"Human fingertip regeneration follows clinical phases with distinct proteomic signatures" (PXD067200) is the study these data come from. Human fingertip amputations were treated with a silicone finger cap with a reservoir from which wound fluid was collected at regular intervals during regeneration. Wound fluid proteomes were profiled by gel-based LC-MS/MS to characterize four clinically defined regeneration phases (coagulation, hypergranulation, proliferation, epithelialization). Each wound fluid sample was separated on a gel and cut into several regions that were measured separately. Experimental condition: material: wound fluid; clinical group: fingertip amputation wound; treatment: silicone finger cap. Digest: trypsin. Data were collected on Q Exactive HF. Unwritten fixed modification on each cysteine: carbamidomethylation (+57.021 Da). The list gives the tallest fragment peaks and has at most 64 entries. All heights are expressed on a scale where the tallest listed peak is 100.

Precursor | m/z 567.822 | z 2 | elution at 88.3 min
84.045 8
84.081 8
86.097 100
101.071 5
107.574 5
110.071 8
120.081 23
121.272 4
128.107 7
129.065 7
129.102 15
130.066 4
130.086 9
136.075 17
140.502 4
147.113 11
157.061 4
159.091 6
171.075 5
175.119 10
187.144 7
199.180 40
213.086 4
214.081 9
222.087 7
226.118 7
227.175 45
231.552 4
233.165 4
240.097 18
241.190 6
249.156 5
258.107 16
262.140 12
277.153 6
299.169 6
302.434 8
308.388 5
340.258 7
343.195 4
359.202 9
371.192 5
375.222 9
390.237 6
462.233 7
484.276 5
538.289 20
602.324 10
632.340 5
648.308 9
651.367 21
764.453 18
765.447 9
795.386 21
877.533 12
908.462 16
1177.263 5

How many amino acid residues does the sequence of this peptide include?
A total of 9 residues.

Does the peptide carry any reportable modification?
The answer is yes: acetylation on the N-terminus.

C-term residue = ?
Lysine, symbol K.

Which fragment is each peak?
147.113 [y(1) +K]; 262.140 [y(2) +D]; 375.222 [y(3) +L]; 538.289 [y(4) +Y]; 651.367 [y(5) +I]; 764.453 [y(6) +I]; 877.533 [y(7) +L]; 157.061 [b(1) +[Acetyl]-N]; 258.107 [b(2) +T]; 371.192 [b(3) +L]; 484.276 [b(4) +I]; 129.102 [y(1)-H2O]; 130.086 [y(1)-NH3]; 240.097 [b(2)-H2O]; 129.065 [a(1)]; 343.195 [a(3)]; 199.180 [int(LI-CO)]; 227.175 [int(LI)]; 277.153 [int(IY)]; 340.258 [int(LII)]; 390.237 [int(IIY)]; 84.081 [immonium K-NH3]; 86.097 [immonium L/I]; 136.075 [immonium Y]

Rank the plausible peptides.
[Acetyl]-NTLIIYLDK (prob. 90%)

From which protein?
Complement C3 (C3, P01024), residues 1442 to 1450; the same sequence is also encoded elsewhere (other genes: 1).

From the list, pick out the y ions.
y1, y2, y3, y4, y5, y6 and y7.

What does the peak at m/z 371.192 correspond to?
m/z 371.192 = b(3); the first 3 residues (NTL), charge 1+.

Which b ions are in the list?
b1, b2, b3 and b4.